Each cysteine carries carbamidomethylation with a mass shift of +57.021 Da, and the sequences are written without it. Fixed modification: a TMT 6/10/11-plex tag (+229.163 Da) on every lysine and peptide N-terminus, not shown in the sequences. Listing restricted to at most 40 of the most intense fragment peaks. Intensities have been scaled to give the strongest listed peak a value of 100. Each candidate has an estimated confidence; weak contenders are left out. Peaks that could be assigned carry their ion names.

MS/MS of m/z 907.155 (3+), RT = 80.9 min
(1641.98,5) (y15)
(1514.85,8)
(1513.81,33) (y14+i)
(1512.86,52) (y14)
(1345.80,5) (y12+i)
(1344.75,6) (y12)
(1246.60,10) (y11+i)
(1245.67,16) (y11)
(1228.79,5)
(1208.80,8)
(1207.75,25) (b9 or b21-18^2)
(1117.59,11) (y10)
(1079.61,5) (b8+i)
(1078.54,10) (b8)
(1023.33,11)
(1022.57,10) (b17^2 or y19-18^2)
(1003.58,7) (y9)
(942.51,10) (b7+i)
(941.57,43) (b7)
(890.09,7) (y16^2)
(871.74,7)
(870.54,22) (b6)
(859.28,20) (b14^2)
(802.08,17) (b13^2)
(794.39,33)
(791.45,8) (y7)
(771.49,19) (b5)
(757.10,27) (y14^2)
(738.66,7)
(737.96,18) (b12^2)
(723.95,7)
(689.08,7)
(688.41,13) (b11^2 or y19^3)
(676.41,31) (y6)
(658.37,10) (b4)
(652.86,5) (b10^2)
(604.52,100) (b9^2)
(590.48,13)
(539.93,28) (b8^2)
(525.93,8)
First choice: LEGELVAHEPAVQNVLDTAESLR
Probability: 99%
Modified residues: only the fixed ones
Theoretical neutral mass: 2718.4391 Da
Explained intensity: 84%
Cleavages seen: 13 of 22
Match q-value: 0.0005
From protein: Spectrin alpha chain, erythrocytic 1 (Spta1, P08032)
Residues: 1756-1778
Species: Mus musculus
Residues whose order the peaks leave open: L1-E4, V15-L16, T18-R23

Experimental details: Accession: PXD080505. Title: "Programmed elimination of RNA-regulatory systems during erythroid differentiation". The study covers Homo sapiens and Mus musculus. Experimental condition: material: sorted blood reticulocytes; method: TMT multiplexed, SPS-MS3 with FAIMS; fraction: BPRP fraction 11. Proteins were cut into peptides with trypsin. Peptide fragmentation: CID. MS2 resolution: low (0.5 m/z tolerance).